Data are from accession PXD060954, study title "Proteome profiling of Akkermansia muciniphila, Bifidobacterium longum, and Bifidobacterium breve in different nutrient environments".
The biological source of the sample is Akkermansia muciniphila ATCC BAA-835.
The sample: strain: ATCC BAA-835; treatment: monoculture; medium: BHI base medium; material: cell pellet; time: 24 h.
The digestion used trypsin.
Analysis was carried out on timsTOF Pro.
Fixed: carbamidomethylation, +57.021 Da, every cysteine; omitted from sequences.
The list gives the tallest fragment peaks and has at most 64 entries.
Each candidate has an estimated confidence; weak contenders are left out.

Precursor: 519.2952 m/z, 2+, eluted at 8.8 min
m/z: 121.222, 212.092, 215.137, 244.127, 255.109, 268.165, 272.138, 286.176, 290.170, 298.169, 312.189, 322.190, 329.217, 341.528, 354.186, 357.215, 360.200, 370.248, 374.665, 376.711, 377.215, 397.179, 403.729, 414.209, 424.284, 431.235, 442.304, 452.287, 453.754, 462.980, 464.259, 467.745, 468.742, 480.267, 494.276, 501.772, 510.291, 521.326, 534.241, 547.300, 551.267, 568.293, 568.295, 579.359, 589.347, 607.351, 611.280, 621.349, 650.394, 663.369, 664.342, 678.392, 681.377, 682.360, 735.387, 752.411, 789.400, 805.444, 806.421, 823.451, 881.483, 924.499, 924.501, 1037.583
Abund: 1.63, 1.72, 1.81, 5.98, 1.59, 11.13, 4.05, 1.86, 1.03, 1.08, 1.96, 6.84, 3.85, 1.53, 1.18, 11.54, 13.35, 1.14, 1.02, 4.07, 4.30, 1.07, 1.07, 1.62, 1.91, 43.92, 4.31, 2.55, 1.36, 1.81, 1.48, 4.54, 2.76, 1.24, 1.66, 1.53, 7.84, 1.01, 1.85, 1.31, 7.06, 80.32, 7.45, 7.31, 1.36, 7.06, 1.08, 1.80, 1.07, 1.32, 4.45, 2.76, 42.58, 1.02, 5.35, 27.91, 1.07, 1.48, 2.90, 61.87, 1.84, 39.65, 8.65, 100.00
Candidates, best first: {"LTAALHAANR": "99%"}
Elemental formula: C44H76N16O13; Theoretical neutral mass: 1036.5778 Da; Mass error: -1.9 ppm; Bond coverage: 7 of 9; Protein: Protein serine/threonine phosphatase (Amuc_0797, B2UQ96); Location: 77-86; Protein's organism: Akkermansia muciniphila; Precursor neutral mass: 1036.576 Da
Annotation: {"precursor": 1037.583, "y8": 823.451, "y4": 431.235, "y6": 681.377, "y7": 752.411, "y3": 360.200, "b4": 357.215, "b3-H2O": 268.165, "y9": 924.501, "precursor-H2O²⁺": 510.291, "y5": 568.295, "a6": 579.359, "b6": 607.351, "y5-NH3": 551.267, "internal TAA": 244.127, "y7-NH3": 735.387, "y6-NH3": 664.342, "y7²⁺": 376.711, "y2-NH3": 272.138, "a4": 329.217, "y8-NH3": 806.421, "b7": 678.392, "b5-H2O": 452.287, "b3": 286.176, "b2": 215.137, "y4-NH3": 414.209, "y9-H2O²⁺": 453.754, "b6-H2O": 589.347, "a7": 650.394}